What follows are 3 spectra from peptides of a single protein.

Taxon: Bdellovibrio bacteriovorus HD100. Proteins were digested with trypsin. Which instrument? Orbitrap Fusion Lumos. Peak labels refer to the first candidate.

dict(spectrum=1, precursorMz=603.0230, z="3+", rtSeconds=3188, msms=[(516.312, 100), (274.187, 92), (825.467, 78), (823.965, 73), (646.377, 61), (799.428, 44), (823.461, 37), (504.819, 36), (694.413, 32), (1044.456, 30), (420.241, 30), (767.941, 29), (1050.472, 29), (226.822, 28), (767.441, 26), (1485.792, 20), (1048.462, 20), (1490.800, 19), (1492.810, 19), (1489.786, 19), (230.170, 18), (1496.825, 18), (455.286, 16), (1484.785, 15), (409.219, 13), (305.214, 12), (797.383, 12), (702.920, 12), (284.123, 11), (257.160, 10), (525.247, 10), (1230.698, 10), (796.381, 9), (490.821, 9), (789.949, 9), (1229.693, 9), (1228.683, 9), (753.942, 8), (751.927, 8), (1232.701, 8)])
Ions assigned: 274.187 = y2 +VR, 516.312 = y4 +IE, 799.428 = y7 +PAD, 694.413 = y10^2 +GK[+304.2071]V, 420.241 = b1 +[+304.2071]-D, 455.286 = b3^2 +GK[+304.2071], 504.819 = b4^2 +V, 646.377 = b7^2 +PAD, 702.920 = b8^2 +I, 767.441 = b9^2 +E, 257.160 = y2-17, 284.123 = internal PAD, 305.214 = tag ion, 767.941 = b9^2 iso1
Matches:
1) [+304.2071]-DGK[+304.2071]VPADIEVR [99%]

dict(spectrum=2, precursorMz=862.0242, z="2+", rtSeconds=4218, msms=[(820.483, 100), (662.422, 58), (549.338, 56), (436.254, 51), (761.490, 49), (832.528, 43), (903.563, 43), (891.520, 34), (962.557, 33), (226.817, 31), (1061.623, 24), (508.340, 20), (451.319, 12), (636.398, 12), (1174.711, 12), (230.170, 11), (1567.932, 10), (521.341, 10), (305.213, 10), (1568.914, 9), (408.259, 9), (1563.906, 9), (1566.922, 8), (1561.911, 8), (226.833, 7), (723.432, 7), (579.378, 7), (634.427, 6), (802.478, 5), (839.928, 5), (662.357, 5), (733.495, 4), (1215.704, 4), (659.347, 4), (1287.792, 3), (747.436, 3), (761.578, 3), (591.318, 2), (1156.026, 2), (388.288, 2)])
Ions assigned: 451.319 = y1 +K[+304.2071], 508.340 = y2 +G, 579.378 = y3 +A, 636.398 = y4 +G, 723.432 = y5 +S, 820.483 = y6 +P, 891.520 = y7 +A, 962.557 = y8 +A, 1061.623 = y9 +V, 1174.711 = y10 +I, 1287.792 = y11 +I, 436.254 = b1 +[+304.2071]-M, 549.338 = b2 +I, 662.422 = b3 +I, 761.490 = b4 +V, 832.528 = b5 +A, 903.563 = b6 +A, 1215.704 = b10, 802.478 = y6-18, 408.259 = a1, 521.341 = a2, 634.427 = a3, 733.495 = a4, 305.213 = tag ion
Matches:
1) [+304.2071]-MIIVAAPSGAGK[+304.2071] [99%]

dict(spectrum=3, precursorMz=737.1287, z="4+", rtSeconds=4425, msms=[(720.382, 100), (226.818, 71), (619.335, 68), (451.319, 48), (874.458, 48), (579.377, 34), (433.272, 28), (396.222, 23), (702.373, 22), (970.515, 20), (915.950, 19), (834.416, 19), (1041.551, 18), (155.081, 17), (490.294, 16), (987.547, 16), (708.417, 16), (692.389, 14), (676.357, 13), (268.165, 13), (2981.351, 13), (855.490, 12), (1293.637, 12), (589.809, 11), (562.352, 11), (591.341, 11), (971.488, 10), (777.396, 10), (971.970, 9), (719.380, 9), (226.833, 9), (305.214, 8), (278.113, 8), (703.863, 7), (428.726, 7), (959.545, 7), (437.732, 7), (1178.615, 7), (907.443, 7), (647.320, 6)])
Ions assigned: 451.319 = y1 +K[+304.2071], 579.377 = y2 +Q, 708.417 = y3 +E, 855.490 = y4 +F, 970.515 = y5 +D, 1041.551 = y6 +A, 1178.615 = y7 +H, 589.809 = y7^2, 1293.637 = y8 +D, 647.320 = y8^2, 703.863 = y9^2 +I, 777.396 = y10^2 +F, 834.416 = y11^2 +N, 915.950 = y12^2 +Y, 433.272 = b1 +[+304.2071]-Q, 490.294 = b2 +G, 619.335 = b3 +E, 720.382 = b4 +T, 874.458 = b6 +PG, 987.547 = b7 +L, 562.352 = y2-17, 907.443 = y12-17^2, 702.373 = b4-18, 591.341 = a3, 692.389 = a4, 959.545 = a7, 155.081 = internal PG, 268.165 = internal PGL, 278.113 = internal YN, 396.222 = internal PGLQ, 305.214 = tag ion
Matches:
1) [+304.2071]-QGETPGLQYNFIDHADFEQK[+304.2071] [99%]

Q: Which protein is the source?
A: Guanylate kinase (gmk, P60549).

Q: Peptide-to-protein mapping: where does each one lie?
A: MIIVAAPSGAGK (5-16), QGETPGLQYNFIDHADFEQK (43-62), DGKVPADIEVR (136-146).

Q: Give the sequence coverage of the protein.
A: 43 of its 185 residues (23%).